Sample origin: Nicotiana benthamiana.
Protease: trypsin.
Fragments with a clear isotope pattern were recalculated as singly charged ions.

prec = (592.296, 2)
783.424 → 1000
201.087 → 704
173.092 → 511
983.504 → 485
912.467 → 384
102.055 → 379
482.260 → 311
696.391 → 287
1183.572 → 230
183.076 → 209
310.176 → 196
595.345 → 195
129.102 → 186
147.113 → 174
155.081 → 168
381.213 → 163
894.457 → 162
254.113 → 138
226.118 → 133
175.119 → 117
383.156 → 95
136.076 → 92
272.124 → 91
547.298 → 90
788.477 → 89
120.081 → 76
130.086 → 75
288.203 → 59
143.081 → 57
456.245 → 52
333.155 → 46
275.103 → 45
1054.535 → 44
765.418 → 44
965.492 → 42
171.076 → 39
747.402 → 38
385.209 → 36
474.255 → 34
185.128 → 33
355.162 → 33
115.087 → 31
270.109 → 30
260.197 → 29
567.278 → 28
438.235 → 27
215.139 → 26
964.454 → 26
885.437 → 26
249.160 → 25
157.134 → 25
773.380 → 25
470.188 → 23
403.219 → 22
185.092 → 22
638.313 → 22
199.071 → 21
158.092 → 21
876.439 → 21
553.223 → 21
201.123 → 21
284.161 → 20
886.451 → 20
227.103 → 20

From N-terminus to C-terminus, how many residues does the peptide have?
Length: 11 residues.

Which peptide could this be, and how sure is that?
- EAAESTLTAYK, 99%

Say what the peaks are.
ion	m/z
a1	102.055
internal-AA-CO	115.087
y1-H2O	129.102
y1-NH3	130.086
Imm-Y	136.076
internal-AA	143.081
y1	147.113
a2	173.092
b2-H2O	183.076
b2	201.087
internal-TL	215.139
b3-H2O	254.113
b3	272.124
y2	310.176
y3	381.213
b4-H2O	383.156
internal-STLT	403.219
b5-H2O	470.188
y4	482.260
y5	595.345
y6	696.391
y7-H2O	765.418
y7	783.424
y8-H2O	894.457
y8	912.467
y9-H2O	965.492
y9	983.504
y10	1054.535

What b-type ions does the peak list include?
b2 and b3.

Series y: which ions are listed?
y1, y2, y3, y4, y5, y6, y7, y8, y9 and y10.